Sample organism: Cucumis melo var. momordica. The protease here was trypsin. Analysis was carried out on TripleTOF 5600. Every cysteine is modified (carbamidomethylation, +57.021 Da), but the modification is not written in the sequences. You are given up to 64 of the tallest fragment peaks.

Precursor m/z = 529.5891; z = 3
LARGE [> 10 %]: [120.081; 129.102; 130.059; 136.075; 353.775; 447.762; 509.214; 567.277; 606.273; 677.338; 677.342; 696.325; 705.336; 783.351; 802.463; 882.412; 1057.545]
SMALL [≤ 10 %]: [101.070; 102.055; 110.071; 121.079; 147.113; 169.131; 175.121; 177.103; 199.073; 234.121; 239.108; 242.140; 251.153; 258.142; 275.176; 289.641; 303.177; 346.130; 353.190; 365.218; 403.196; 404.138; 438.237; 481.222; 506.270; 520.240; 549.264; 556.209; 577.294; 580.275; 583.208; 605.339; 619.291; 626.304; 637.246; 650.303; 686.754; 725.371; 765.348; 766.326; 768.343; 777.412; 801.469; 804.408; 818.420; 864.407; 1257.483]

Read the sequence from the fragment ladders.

Since the precursor at m/z 529.5891 has charge 3+, its neutral mass is 1585.745 Da.

y ladder from the C-terminus, baseline water + proton = 19.018:
y1 147.113: +128.095 = K
y2 275.176: +128.063 = Q
y3 438.237: +163.061 = Y
y4 567.277: +129.040 = E
y5 696.325: +129.048 = E
y6 783.351: +87.026 = S
y7 882.412: +99.061 = V
MH+ exceeds the last y ion by 704.34, corresponding to a stretch of undetermined residues

b fragments, read from the N-terminus, starting with one proton (1.007):
b? 509.214: +508.207 = a stretch of undetermined residues
b? 606.273: +97.059 = P
b? 705.336: +99.063 = V
b? 804.408: +99.072 = V

Putting the steps together: <508.207>PVVSEEYQK. This is not a full sequence.

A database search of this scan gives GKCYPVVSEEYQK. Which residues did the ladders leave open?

GKC[+57.0215]Y weighs 508.210, for the gap of 508.207.
Total: 1585.745 Da calculated, 1585.745 Da from the precursor.

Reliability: near certain
Assignments:
| m/z | ion |
|---|---|
| 147.113 | y1 |
| 275.176 | y2 |
| 438.237 | y3 |
| 567.277 | y4 |
| 696.325 | y5 |
| 783.351 | y6 |
| 882.412 | y7 |
| 509.214 | b4 |
| 606.273 | b5 |
| 705.336 | b6 |
| 804.408 | b7 |
| 129.102 | y1-H2O |
| 258.142 | y2-NH3 |
| 549.264 | y4-H2O |
| 765.348 | y6-H2O |
| 766.326 | y6-NH3 |
| 864.407 | y7-H2O |
| 481.222 | a4 |
| 677.342 | a6 |
| 101.070 | imm(Q) |
| 102.055 | imm(E) |
| 136.075 | imm(Y) |